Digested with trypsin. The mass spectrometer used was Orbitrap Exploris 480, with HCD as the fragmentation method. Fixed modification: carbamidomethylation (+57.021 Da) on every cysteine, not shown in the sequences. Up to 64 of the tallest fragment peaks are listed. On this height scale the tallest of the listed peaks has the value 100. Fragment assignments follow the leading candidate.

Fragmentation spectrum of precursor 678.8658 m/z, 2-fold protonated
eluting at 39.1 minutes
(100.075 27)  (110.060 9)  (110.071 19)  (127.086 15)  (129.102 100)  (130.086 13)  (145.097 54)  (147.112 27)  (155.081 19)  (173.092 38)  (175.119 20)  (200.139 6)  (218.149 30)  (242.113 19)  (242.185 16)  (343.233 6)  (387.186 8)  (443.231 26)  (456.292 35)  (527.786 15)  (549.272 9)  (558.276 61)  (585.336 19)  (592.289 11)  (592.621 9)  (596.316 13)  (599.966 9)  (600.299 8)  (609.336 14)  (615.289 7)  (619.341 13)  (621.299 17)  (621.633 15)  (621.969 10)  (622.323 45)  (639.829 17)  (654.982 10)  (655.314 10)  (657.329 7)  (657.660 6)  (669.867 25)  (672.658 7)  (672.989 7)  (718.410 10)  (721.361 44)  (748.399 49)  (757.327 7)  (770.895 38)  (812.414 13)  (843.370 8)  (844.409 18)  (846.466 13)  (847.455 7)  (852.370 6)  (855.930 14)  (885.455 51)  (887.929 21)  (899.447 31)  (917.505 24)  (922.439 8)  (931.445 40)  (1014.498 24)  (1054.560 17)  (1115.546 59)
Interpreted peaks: 175.119 y1 | 456.292 y4 | 585.336 y5 | 748.399 y6 | 885.455 y7 | 443.231 y7++ | 1014.498 y8 | 1115.546 y9 | 558.276 y9++ | 622.323 y10++ | 242.185 b2 | 343.233 b3 | 609.336 b5 | 549.272 y9-H2O++ | 669.867 parent-H2O++ | 110.071 immonium H
Candidate: IKTEHYEPAIR - 0.99
Mods: none
Theoretical neutral mass: 1355.7197 Da
Bonds covered: 8 of 10
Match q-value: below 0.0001
Precursor neutral mass: 1355.717 Da
Probably mixed in: ATSSM(+15.99)VYSHHAQVSNSIAK (3+), giving 147.112 y1 | 173.092 b2 | 218.149 y2 | 619.341 y6 | 718.410 y7 | 846.466 y8 | 917.505 y9 | 1054.560 y10